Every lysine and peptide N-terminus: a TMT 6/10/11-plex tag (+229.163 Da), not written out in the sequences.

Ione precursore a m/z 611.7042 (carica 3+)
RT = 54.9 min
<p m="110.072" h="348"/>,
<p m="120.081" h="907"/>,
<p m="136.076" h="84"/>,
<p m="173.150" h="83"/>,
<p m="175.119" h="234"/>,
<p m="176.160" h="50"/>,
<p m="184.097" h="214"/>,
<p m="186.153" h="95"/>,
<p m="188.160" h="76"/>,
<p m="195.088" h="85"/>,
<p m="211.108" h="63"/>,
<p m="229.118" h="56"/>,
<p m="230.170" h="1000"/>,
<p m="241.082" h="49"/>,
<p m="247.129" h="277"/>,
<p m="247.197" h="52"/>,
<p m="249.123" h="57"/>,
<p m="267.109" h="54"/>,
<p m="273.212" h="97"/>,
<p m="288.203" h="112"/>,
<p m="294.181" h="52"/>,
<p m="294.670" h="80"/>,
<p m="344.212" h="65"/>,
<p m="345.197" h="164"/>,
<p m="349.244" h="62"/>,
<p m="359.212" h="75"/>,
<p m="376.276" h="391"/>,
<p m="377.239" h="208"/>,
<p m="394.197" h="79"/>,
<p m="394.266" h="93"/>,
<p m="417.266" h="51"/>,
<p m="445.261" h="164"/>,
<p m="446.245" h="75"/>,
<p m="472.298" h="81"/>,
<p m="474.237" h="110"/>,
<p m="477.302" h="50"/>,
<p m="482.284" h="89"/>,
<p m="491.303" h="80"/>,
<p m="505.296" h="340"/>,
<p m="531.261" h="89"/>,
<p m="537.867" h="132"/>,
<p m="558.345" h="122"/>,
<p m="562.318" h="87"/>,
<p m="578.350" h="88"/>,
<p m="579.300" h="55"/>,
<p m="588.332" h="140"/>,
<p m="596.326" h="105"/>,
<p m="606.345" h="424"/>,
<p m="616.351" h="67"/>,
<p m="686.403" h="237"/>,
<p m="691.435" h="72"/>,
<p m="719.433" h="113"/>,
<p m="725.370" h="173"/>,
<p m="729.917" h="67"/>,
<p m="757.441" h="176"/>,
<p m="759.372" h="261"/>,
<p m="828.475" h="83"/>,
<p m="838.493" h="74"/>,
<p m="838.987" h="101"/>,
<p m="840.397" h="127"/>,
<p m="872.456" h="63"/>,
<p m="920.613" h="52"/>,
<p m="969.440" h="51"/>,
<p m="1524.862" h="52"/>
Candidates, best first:
1. DEGIDLLKDK, fairly high, 90%
PTMs: only the fixed ones; Formula: C73[13C]12H144N15[15N]3O25; Precursor error: +2.4 ppm; Explained intensity: 25%; Bond coverage: 7 of 9; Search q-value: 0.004; Residues whose order the peaks leave open: I4-D5, L7-K8
Fragment ions: tag ion (230.170); b1 (345.197); y1 (376.276); a2 (446.245); b2 (474.237); y2 (491.303); b3 (531.261); y5^2 (537.867); b5 (759.372); b6 (872.456)

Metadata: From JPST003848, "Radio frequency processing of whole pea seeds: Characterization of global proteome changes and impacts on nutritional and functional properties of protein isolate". The origin of the sample is Lathyrus oleraceus subsp. oleraceus. The digesting enzyme was trypsin. Acquisition details: instrument Q Exactive, fragmentation HCD.